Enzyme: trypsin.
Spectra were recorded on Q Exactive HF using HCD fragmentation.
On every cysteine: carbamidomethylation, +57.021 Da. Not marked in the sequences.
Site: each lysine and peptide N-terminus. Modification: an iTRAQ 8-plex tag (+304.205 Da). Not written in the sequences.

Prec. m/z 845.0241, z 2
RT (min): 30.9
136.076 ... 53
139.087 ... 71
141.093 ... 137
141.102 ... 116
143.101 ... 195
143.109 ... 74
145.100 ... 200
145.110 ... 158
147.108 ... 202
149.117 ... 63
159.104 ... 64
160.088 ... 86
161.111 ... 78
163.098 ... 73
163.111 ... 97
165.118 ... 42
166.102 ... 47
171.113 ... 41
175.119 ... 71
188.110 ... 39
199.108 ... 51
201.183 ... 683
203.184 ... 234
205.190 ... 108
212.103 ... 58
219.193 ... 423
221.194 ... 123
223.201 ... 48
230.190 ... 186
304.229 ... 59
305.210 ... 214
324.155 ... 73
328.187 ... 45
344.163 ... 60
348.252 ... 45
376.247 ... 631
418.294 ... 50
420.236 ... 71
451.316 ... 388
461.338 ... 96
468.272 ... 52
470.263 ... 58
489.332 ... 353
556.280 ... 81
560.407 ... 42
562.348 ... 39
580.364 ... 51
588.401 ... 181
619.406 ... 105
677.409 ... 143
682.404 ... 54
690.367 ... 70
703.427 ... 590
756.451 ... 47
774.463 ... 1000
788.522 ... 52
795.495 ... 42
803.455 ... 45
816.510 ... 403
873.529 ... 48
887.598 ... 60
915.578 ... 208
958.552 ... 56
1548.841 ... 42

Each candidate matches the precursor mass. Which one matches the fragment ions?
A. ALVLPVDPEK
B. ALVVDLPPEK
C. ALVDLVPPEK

C, sequence ALVDLVPPEK.

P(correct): 99%
Fragment matches: y4 774.46; b1 376.25; b4 703.43; b5 816.51; y1 451.32; b2 489.33; tag ion 305.21; b6 915.58; b3 588.40; y3 677.41; a2 461.34; int(PPE) 324.16; y2 580.36; y5 873.53; y4-H2O 756.45; int(LVD) 328.19; a1 348.25; a3 560.41; y2-H2O 562.35